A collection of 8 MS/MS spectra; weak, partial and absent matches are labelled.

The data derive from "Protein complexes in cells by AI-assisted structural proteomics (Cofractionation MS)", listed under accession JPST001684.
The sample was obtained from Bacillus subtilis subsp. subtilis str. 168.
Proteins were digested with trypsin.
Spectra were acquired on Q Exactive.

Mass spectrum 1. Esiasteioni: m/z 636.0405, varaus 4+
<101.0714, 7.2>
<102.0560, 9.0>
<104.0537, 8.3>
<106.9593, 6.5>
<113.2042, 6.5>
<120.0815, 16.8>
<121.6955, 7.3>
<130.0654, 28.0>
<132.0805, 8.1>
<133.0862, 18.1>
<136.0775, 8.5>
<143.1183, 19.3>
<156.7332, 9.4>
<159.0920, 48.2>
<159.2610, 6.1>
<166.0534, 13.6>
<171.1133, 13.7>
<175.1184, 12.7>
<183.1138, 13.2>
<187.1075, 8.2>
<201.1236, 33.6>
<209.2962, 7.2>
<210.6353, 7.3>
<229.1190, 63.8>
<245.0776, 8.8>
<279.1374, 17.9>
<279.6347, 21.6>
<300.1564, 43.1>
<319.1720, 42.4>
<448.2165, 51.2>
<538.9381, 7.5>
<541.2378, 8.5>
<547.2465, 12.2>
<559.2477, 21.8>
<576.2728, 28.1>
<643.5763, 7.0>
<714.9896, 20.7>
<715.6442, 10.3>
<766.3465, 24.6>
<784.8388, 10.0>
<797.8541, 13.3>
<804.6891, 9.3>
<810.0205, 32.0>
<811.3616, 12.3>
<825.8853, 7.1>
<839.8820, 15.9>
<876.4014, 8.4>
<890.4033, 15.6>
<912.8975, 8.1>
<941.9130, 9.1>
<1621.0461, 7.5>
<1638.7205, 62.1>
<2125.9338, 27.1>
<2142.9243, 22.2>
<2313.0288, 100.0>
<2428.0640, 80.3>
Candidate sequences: {"IDAVEMLMPALQQAETWQESGR + a calcium ion in place of two protons (+37.947 Da) (site open)": 0.40}
Annotation: y1 175.1184 | y3 319.1720 | y4 448.2165 | y5 576.2728 | y14 1638.7205 | y16++ 941.9130 | y18 2142.9243 | y20 2313.0288 | y21 2428.0640 | b2 229.1190 | b3 300.1564 | y5-NH3 559.2477 | y5-H2O++ 279.6347 | y14-NH3++ 811.3616 | a2 201.1236 | internal AV-CO 143.1183 | internal AV 171.1133 | imm(Q) 101.0714 | imm(E) 102.0560 | imm(M) 104.0537 | imm(W) 159.0920

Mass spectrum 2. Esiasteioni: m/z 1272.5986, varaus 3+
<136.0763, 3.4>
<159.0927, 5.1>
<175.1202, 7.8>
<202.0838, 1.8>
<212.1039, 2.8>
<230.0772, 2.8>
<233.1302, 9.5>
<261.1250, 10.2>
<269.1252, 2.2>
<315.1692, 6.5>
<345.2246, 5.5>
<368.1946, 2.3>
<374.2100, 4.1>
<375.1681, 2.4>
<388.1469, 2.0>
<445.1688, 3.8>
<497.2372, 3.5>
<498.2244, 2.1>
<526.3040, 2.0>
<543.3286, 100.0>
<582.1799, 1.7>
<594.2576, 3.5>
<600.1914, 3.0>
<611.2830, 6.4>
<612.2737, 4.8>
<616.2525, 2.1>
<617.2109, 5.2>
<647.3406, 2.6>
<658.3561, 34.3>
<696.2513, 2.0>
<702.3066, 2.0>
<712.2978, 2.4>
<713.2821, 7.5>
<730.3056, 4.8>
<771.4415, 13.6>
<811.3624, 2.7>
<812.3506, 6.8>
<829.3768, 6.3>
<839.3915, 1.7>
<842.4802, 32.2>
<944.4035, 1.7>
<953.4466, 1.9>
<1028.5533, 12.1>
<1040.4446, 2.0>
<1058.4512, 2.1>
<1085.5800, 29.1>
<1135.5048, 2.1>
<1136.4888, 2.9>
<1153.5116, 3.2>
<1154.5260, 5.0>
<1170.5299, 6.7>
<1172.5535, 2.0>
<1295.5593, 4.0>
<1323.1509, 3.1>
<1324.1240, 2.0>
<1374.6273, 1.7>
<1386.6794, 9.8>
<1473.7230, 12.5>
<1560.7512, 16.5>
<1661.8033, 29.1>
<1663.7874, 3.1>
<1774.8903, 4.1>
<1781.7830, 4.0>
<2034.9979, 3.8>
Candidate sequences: {"NDNTGDIVN(+0.98)GGLPNGVENPYITSSDWGWAIDPTGLR": 0.95}
Precursor mass error: +0.8 ppm | Share of listed intensity explained: 88% | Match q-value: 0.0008 | Protein: Aryl-phospho-beta-D-glucosidase BglA (bglA, P42973) | Species: Bacillus subtilis
Annotation: y1 175.1202 | y3 345.2246 | y5 543.3286 | y6 658.3561 | y7 771.4415 | y8 842.4802 | y9 1028.5533 | y10 1085.5800 | y12 1386.6794 | y13 1473.7230 | y14 1560.7512 | y15 1661.8033 | y16 1774.8903 | y18 2034.9979 | y24++ 1323.1509 | b2 230.0772 | b4 445.1688 | b6 617.2109 | b7 730.3056 | b8 829.3768 | b9 944.4035 | b11 1058.4512 | b18 1781.7830 | y5-NH3 526.3040 | b6-NH3 600.1914 | b7-H2O 712.2978 | b7-NH3 713.2821 | b8-H2O 811.3624 | b8-NH3 812.3506 | b11-H2O 1040.4446 | b12-H2O 1153.5116 | a2 202.0838 | a7 702.3066 | internal PN 212.1039 | internal PY-CO 233.1302 | internal PY 261.1250 | internal PNG 269.1252 | internal PNGV 368.1946 | internal PYI 374.2100 | internal NPY 375.1681 | internal DNTG 388.1469 | internal PNGVE 497.2372 | internal PNGVEN 611.2830 | imm(Y) 136.0763 | imm(W) 159.0927

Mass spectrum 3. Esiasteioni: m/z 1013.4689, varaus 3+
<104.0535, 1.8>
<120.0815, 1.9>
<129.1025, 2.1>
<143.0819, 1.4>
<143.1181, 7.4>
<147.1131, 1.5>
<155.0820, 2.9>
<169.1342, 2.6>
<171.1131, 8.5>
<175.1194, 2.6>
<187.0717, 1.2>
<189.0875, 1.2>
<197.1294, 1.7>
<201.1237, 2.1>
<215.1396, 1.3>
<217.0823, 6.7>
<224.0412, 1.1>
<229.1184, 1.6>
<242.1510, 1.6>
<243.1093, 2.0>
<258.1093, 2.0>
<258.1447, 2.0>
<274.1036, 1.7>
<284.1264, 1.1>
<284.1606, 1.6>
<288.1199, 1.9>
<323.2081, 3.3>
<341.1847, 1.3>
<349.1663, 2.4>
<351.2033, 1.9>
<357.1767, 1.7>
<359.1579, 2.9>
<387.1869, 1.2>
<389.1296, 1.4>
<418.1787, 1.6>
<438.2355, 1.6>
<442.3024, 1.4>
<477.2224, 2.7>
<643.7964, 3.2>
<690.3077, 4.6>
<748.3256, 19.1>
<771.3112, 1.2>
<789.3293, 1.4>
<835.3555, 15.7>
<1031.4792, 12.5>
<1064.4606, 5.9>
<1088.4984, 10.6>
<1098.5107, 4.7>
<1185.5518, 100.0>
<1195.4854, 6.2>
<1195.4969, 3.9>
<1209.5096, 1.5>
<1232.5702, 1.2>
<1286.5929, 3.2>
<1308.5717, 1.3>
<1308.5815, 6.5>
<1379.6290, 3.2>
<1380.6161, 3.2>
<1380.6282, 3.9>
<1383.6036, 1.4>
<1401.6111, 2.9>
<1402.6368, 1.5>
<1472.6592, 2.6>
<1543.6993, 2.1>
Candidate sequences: {"AVSEGDTEFQM[+15.9949]LAVAADTPGPVSPC[+71.0371]GAC[+71.0371]R picked at isotope +1": 0.90}
Annotation: y1 175.1194 | y2 349.1663 | y4 477.2224 | y6 748.3256 | y7 835.3555 | y7++ 418.1787 | y9 1031.4792 | y10 1088.4984 | y11 1185.5518 | y12 1286.5929 | y12++ 643.7964 | y13 1401.6111 | y14 1472.6592 | y15 1543.6993 | b2 171.1131 | b3 258.1447 | b4 387.1869 | b8 789.3293 | b10 1064.4606 | y13-H2O 1383.6036 | b8-H2O 771.3112 | a2 143.1181 | internal AA 143.0819 | internal PG 155.0820 | internal PV-CO 169.1342 | internal EG 187.0717 | internal SE-CO 189.0875 | internal PV 197.1294 | internal SE 217.0823 | internal AVA 242.1510 | internal AAD 258.1093 | internal SEG 274.1036 | internal PVS 284.1606 | internal ADT 288.1199 | internal GPVS 341.1847 | internal PGPV 351.2033 | internal VAAD 357.1767 | internal AADT 359.1579 | internal SEGD 389.1296 | internal PGPVS 438.2355 | imm(M) 104.0535 | imm(F) 120.0815

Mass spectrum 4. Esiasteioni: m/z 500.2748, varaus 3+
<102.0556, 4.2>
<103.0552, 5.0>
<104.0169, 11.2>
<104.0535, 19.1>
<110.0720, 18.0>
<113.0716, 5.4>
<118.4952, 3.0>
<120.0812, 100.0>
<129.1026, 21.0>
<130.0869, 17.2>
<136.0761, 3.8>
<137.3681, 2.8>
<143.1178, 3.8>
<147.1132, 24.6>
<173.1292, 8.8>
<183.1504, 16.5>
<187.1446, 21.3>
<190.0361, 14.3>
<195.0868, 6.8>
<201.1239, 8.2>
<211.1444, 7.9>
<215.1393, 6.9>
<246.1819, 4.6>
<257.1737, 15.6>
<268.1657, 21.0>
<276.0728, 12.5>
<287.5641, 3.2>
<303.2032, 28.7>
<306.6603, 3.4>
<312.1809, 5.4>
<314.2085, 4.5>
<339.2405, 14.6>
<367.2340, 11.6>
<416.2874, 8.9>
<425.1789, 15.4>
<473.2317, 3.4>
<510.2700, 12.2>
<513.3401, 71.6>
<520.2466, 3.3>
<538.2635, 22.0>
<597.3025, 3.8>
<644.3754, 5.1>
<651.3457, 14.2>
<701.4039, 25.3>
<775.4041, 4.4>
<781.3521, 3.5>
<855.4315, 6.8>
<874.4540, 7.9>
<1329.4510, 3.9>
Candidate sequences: {"SE(+14.02)HGLLFGMPIGVK": 0.85}
Precursor mass error: +0.8 ppm | Share of listed intensity explained: 74% | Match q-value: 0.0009 | Protein: Glutamyl-tRNA(Gln) amidotransferase subunit A (gatA, O06491) | Species: Bacillus subtilis
Annotation: y1 147.1132 | y2 246.1819 | y3 303.2032 | y4 416.2874 | y5 513.3401 | y5++ 257.1737 | y6 644.3754 | y7 701.4039 | b4 425.1789 | b5 538.2635 | b6 651.3457 | b8 855.4315 | y1-H2O 129.1026 | y1-NH3 130.0869 | a5 510.2700 | internal PI-CO 183.1504 | internal HG 195.0868 | internal PI 211.1444 | internal PIG 268.1657 | internal PIGV 367.2340 | imm(M) 104.0535 | imm(H) 110.0720 | imm(F) 120.0812

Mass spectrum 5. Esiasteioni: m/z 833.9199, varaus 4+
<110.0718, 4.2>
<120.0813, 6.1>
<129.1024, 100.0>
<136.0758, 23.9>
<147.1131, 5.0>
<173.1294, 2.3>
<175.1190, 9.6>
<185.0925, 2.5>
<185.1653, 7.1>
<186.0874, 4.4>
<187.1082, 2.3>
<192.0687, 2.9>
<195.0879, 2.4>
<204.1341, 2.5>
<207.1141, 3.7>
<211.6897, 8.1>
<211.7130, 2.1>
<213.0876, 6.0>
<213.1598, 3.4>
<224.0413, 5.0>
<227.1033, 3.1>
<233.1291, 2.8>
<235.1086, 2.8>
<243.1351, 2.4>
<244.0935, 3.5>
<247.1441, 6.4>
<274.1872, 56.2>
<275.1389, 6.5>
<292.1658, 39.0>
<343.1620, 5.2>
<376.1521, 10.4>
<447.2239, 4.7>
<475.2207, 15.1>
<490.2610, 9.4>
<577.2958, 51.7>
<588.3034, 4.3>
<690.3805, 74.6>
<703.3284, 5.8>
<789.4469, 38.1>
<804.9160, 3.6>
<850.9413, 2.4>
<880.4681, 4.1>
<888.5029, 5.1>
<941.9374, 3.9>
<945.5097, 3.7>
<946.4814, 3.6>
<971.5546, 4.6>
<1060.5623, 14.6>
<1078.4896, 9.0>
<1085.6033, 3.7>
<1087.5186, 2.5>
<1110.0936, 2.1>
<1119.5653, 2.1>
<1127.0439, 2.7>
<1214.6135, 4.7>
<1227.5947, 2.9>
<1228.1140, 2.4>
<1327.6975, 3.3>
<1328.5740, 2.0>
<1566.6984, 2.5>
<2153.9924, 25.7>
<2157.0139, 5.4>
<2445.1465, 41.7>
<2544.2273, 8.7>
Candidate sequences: {"YKPDYVIN(+0.98)TGSAGGFHHTLNVGDVVISTDVR": 0.75, "YKPDYVINTGSAGGFHHTLN(+0.98)VGDVVISTDVR": 0.05}
Annotation (first sequence): y1 175.1190 | y2 274.1872 | y4 490.2610 | y5 577.2958 | y6 690.3805 | y7 789.4469 | y10 1060.5623 | y22++ 1119.5653 | y24++ 1227.5947 | b2 292.1658 | b20++ 1087.5186 | b23 2445.1465 | b24 2544.2273 | y17-NH3++ 946.4814 | b2-NH3 275.1389 | b20-NH3 2157.0139 | internal PD-CO 185.0925 | internal VI-CO 185.1653 | internal AGG 186.0874 | internal PD 213.0876 | internal VI 213.1598 | internal PDY 376.1521 | internal PDYV 475.2207 | internal PDYVI 588.3034 | internal PDYVIN(+0.98) 703.3284 | imm(H) 110.0718 | imm(F) 120.0813 | imm(Y) 136.0758

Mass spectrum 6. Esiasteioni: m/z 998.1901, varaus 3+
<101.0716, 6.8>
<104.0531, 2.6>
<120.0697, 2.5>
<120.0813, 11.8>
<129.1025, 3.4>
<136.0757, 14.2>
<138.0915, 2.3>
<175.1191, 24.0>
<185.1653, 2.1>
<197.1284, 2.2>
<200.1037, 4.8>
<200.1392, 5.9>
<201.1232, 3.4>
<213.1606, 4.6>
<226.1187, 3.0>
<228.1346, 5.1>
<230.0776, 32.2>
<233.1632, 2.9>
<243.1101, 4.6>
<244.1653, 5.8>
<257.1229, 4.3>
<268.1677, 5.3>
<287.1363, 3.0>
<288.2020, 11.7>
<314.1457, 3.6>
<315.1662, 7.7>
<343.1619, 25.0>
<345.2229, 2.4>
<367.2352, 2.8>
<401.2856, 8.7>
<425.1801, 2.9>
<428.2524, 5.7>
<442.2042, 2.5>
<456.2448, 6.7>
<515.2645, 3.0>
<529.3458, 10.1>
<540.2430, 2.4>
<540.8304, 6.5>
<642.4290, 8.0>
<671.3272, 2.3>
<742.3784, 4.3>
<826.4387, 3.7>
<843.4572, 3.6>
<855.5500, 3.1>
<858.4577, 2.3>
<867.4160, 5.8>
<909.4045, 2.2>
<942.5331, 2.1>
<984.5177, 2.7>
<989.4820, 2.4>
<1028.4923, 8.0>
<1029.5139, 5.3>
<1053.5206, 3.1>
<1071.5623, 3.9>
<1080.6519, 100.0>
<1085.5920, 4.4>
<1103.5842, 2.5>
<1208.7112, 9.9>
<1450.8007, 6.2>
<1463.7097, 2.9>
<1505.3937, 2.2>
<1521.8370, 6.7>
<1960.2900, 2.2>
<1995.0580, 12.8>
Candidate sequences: {"N(+0.98)NILSQASQAMLAQANQQPQNVLQLLR": 0.55, "NN(+0.98)ILSQASQAMLAQANQQPQNVLQLLR": 0.45}
Protein: Flagellin (hag, P02968) | Species: Bacillus subtilis
Annotation (first sequence): y1 175.1191 | y2 288.2020 | y3 401.2856 | y4 529.3458 | y5 642.4290 | y7 855.5500 | y9 1080.6519 | y9++ 540.8304 | y10 1208.7112 | y12 1450.8007 | y13 1521.8370 | b2 230.0776 | b3 343.1619 | b4 456.2448 | b6 671.3272 | b7 742.3784 | b10 1028.4923 | a3 315.1662 | a4 428.2524 | internal VL-CO 185.1653 | internal QA 200.1037 | internal NI-CO 200.1392 | internal LS 201.1232 | internal VL 213.1606 | internal QP 226.1187 | internal NI 228.1346 | internal NQ 243.1101 | internal QQ 257.1229 | internal SQA 287.1363 | internal QAN 314.1457 | internal QANQ 442.2042 | imm(Q) 101.0716 | imm(M) 104.0531

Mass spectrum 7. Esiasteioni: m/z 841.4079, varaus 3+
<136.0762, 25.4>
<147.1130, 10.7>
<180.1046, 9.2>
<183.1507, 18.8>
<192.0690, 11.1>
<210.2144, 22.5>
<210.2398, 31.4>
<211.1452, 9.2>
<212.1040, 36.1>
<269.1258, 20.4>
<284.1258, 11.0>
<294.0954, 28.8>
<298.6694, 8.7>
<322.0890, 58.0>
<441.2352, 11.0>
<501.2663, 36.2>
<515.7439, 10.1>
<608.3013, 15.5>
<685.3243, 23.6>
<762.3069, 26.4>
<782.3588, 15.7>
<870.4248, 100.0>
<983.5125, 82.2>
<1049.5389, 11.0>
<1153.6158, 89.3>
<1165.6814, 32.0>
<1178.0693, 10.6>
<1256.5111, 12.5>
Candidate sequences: {"M[+15.9949]C[+71.0371]PIETPEGPNIGLIN[+0.9840]SLSSYAK": 0.80}
Annotation: y1 147.1130 | y8 870.4248 | y9 983.5125 | y11 1153.6158 | b2 322.0890 | b6 762.3069 | b11 1256.5111 | a2 294.0954 | internal PI-CO 183.1507 | internal PI 211.1452 | internal PN 212.1040 | internal GPN 269.1258 | internal PEG 284.1258 | internal PIET 441.2352 | internal PEGPNI 608.3013 | imm(Y) 136.0762

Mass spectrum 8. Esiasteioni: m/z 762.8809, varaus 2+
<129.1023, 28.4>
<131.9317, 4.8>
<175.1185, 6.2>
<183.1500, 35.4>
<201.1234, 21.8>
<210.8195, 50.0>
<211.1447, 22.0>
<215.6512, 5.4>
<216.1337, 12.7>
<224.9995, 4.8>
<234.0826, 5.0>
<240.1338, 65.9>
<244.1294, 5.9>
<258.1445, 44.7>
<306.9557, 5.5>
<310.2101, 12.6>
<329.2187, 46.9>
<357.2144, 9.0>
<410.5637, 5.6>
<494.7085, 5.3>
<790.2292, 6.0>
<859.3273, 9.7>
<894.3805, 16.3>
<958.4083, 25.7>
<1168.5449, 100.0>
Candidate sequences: {"ISGVPIVN(-17.03)NEEDQK": 0.20, "ISGVPIVNN(-17.03)EEDQK": 0.20}
Annotation (first sequence): y8 958.4083 | y10 1168.5449 | b2 201.1234 | b3 258.1445 | b4 357.2144 | y1-H2O 129.1023 | b3-H2O 240.1338 | a4 329.2187 | internal PI-CO 183.1500 | internal PI 211.1447 | internal SGV 244.1294 | internal VPI 310.2101